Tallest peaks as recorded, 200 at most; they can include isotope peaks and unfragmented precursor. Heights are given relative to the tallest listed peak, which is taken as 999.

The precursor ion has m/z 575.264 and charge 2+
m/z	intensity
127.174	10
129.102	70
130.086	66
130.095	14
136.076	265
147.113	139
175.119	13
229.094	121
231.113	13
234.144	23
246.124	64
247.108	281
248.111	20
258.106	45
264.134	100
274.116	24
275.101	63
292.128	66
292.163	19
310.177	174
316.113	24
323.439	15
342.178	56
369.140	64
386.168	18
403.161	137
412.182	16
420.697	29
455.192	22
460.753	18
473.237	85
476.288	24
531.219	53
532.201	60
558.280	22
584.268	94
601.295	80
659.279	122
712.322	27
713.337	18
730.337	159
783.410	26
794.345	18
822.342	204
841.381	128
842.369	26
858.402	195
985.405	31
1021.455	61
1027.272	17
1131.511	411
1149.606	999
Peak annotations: 147.113 (y1+) | 310.177 (y2+) | 473.237 (y3+) | 601.295 (y4+) | 730.337 (y5+) | 858.402 (y6+) | 1021.455 (y7+) | 292.128 (b2+) | 129.102 (y1-H2O+) | 130.086 (y1-NH3+) | 292.163 (y2-H2O+) | 584.268 (y4-NH3+) | 712.322 (y5-H2O+) | 841.381 (y6-NH3+) | 420.697 (y6-H2O++) | 274.116 (b2-H2O+) | 275.101 (b2-NH3+) | 403.161 (b3-NH3+) | 531.219 (b4-H2O+) | 532.201 (b4-NH3+) | 659.279 (b5-H2O+) | 822.342 (b6-H2O+) | 985.405 (b7-H2O+) | 264.134 (a2+) | 258.106 (int(QE)) | 386.168 (int(QEQ)) | 455.192 (int(QYY)) | 136.076 (immonium Y)
Peptide call: QYQEQYYK (confidence 0.99)
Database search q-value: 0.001
From protein: LIM and SH3 domain protein Lasp (LOC113500321, A0A7E5W8R7)
Position in protein: 250-257
Taxon: Trichoplusia ni

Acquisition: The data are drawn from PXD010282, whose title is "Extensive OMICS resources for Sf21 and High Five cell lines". Organisms in this study: Spodoptera frugiperda and Trichoplusia ni. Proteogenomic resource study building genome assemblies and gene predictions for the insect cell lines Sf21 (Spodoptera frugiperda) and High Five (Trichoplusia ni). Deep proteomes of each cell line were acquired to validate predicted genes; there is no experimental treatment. Recorded for this sample: strain: High Five; material: cells; extract: tryptic peptides, high pH reversed-phase prefractionated; method: MaxQuant Andromeda peak list, HCD FTMS. Protease: trypsin. The software merged each recognised isotope cluster into one peak at charge 1.